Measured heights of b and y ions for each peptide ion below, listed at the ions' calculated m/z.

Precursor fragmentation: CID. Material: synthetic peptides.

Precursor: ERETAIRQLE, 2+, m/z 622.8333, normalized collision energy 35
261.145 <2%> "y2"
286.151 <3%> "b2"
415.194 <3%> "b3"
428.735 <10%> "b7²⁺"
492.765 <11%> "b8²⁺"
516.241 <2%> "b4"
545.304 <7%> "y4"
549.307 <24%> "b9²⁺"
558.312 <100%> "y9²⁺"
587.278 <6%> "b5"
658.388 <5%> "y5"
700.362 <7%> "b6"
729.425 <5%> "y6"
830.473 <10%> "y7"
856.464 <2%> "b7"
959.516 <12%> "y8"

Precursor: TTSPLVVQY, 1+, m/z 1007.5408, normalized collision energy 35
310.140 <9%> "y2"
409.208 <16%> "y3"
500.271 <4%> "b5"
508.277 <6%> "y4"
599.340 <45%> "b6"
698.408 <48%> "b7"
718.413 <100%> "y6"
805.445 <35%> "y7"
826.467 <56%> "b8"

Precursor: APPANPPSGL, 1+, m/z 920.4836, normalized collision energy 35
373.208 <6%> "y4"
451.230 <6%> "b5"
470.261 <100%> "y5"
548.283 <3%> "b6"
584.304 <11%> "y6"
732.367 <4%> "b8"
752.394 <20%> "y8"
789.389 <5%> "b9"
849.446 <8%> "y9"

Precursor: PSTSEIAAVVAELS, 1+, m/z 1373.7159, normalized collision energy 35
502.214 <3%> "b5"
615.298 <8%> "b6"
686.336 <8%> "b7"
757.373 <15%> "b8"
856.441 <42%> "b9"
955.509 <43%> "b10"
1026.547 <26%> "b11"
1155.589 <65%> "b12"
1268.673 <100%> "b13"

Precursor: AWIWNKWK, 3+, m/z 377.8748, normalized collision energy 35
231.147 <1%> "y3²⁺"
258.124 <19%> "b2"
437.750 <100%> "y6²⁺"
530.790 <20%> "y7²⁺"
575.330 <2%> "y4"

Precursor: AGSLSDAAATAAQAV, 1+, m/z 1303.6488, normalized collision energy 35
531.241 <2%> "b6"
560.304 <2%> "y6"
602.278 <3%> "b7"
631.341 <4%> "y7"
673.315 <6%> "b8"
702.378 <2%> "y8"
744.352 <10%> "b9"
773.415 <3%> "y9"
845.400 <10%> "b10"
888.442 <1%> "y10"
916.437 <17%> "b11"
975.474 <2%> "y11"
987.474 <29%> "b12"
1115.533 <53%> "b13"
1186.570 <100%> "b14"

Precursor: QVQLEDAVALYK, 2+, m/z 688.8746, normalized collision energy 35
228.134 <11%> "b2"
310.176 <42%> "y2"
356.193 <11%> "b3"
423.260 <26%> "y3"
469.277 <11%> "b4"
494.297 <63%> "y4"
575.311 <11%> "y10²⁺"
593.366 <21%> "y5"
598.320 <5%> "b5"
664.403 <21%> "y6"
779.430 <89%> "y7"
883.452 <11%> "b8"
908.472 <100%> "y8"
954.489 <5%> "b9"
1021.556 <63%> "y9"
1067.573 <16%> "b10"
1149.615 <63%> "y10"
1230.636 <5%> "b11"

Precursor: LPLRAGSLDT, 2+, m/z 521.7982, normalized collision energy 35
211.144 <4%> "b2"
235.092 <8%> "y2"
276.187 <2%> "b5²⁺"
324.228 <3%> "b3"
348.177 <3%> "y3"
360.188 <9%> "y7²⁺"
404.756 <3%> "b8²⁺"
416.730 <6%> "y8²⁺"
435.209 <9%> "y4"
462.269 <100%> "b9²⁺"
465.256 <66%> "y9²⁺"
480.329 <15%> "b4"
492.230 <16%> "y5"
551.366 <8%> "b5"
563.267 <7%> "y6"
608.388 <10%> "b6"
695.420 <10%> "b7"
719.368 <8%> "y7"
808.504 <24%> "b8"
832.452 <13%> "y8"
923.531 <12%> "b9"
929.505 <8%> "y9"

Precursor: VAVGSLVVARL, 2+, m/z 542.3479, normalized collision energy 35
171.113 <2%> "b2"
270.181 <2%> "b3"
288.203 <6%> "y2"
327.203 <2%> "b4"
359.240 <9%> "y3"
414.235 <1%> "b5"
457.295 <9%> "y9²⁺"
458.309 <16%> "y4"
476.801 <100%> "b10²⁺"
527.319 <7%> "b6"
557.377 <18%> "y5"
626.387 <9%> "b7"
670.461 <5%> "y6"
725.456 <5%> "b8"
757.493 <4%> "y7"
796.493 <5%> "b9"
814.515 <12%> "y8"
913.583 <6%> "y9"
952.594 <2%> "b10"

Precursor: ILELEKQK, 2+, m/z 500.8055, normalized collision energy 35
147.113 <9%> "y1"
227.175 <28%> "b2"
275.171 <10%> "y2"
356.218 <6%> "b3"
387.721 <22%> "y6²⁺"
444.263 <6%> "y7²⁺"
469.302 <4%> "b4"
645.393 <63%> "y5"
726.440 <2%> "b6"
774.436 <100%> "y6"
854.498 <7%> "b7"
887.520 <2%> "y7"

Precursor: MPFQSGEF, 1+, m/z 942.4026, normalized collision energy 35
376.169 <11%> "b3"
439.182 <4%> "y4"
504.228 <40%> "b4"
567.241 <19%> "y5"
591.260 <24%> "b5"
648.281 <11%> "b6"
714.309 <25%> "y6"
777.324 <100%> "b7"
811.362 <32%> "y7"

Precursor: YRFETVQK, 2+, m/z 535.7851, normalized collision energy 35
275.171 <17%> "y2"
298.645 <2%> "b4²⁺"
302.669 <10%> "y5²⁺"
320.172 <9%> "b2"
349.169 <2%> "b5²⁺"
374.240 <7%> "y3"
376.203 <3%> "y6²⁺"
398.703 <7%> "b6²⁺"
454.253 <3%> "y7²⁺"
462.732 <3%> "b7²⁺"
467.240 <2%> "b3"
475.287 <33%> "y4"
596.283 <45%> "b4"
604.330 <3%> "y5"
697.330 <25%> "b5"
751.398 <24%> "y6"
796.399 <100%> "b6"
907.500 <1%> "y7"
924.457 <94%> "b7"